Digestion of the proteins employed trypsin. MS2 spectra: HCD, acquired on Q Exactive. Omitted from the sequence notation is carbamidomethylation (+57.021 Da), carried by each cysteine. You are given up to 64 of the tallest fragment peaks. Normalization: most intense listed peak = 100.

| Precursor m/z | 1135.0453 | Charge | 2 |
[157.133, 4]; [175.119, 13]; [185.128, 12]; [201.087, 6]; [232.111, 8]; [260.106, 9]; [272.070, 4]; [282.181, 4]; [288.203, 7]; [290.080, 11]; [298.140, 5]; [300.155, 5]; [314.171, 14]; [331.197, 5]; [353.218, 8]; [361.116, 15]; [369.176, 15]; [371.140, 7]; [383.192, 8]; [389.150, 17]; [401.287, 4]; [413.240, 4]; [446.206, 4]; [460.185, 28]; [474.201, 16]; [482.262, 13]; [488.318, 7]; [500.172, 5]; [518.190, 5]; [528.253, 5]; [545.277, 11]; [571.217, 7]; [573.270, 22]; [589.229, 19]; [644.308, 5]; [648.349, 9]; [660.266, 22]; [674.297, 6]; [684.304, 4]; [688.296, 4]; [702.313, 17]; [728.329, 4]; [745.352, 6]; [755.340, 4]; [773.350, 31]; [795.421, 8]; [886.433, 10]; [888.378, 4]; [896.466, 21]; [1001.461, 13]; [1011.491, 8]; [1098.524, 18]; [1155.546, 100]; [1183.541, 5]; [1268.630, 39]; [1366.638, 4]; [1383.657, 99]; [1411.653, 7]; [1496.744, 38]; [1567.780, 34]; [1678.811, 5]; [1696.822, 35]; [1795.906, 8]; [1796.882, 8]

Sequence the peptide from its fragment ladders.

Precursor (2+) at m/z 1135.0453: neutral mass 2268.076 Da.

y ladder, read from the C-terminal end, beginning with water plus a proton (19.018):
y1 175.119: +156.101 = R
y2 288.203: +113.084 = L/I
y3 401.287: +113.084 = L/I
y4 488.318: +87.031 = S
y5 648.349: +160.031 = C(+57.02)
y6 795.421: +147.072 = F
y7 896.466: +101.045 = T
y8 1011.491: +115.025 = D
y9 1098.524: +87.033 = S
y10 1155.546: +57.022 = G
y11 1268.630: +113.084 = L/I
y12 1383.657: +115.027 = D
y13 1496.744: +113.087 = L/I
y14 1567.780: +71.036 = A
y15 1696.822: +129.042 = E
Whole peptide (MH+) minus the last y ion: 572.26 = a gap, left open

b series, N-terminal residue first, counted from a proton (1.007):
b2 185.128: +184.121 = a gap that may be A + L/I (this step gives no order)
b3 314.171: +129.043 = E
b4 474.201: +160.030 = C(+57.02)
b5 573.270: +99.069 = V
b6 702.313: +129.043 = E
b7 773.350: +71.037 = A
b8 886.433: +113.083 = L/I
b9 1001.461: +115.028 = D

From these steps alone: (184.121 Da)ECVEALDLGSDTFCSLLR. L stands for leucine or isoleucine, which have the same mass.

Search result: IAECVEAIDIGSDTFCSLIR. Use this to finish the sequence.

184.121: IA, 184.121 by calculation
The peptide's calculated mass is 2268.077 Da.

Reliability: 99%
Matched peaks: 157.133 a2, 175.119 y1, 185.128 b2, 201.087 internal AE, 232.111 internal CV-CO, 260.106 internal CV, 272.070 internal EC-H2O, 288.203 y2, 290.080 internal EC, 300.155 internal VEA, 314.171 b3, 361.116 internal AEC, 371.140 internal ECV-H2O, 389.150 internal ECV, 401.287 y3, 413.240 internal VEAI, 446.206 a4, 460.185 internal AECV, 474.201 b4, 488.318 y4, 518.190 internal ECVE, 545.277 a5, 573.270 b5, 648.349 y5, 684.304 b6-H2O, 702.313 b6, 745.352 a7, 755.340 b7-H2O, 773.350 b7, 795.421 y6, 886.433 b8, 896.466 y7, 1001.461 b9, 1011.491 y8, 1098.524 y9, 1155.546 y10, 1268.630 y11, 1366.638 y12-NH3, 1383.657 y12, 1496.744 y13, 1567.780 y14, 1678.811 y15-H2O, 1696.822 y15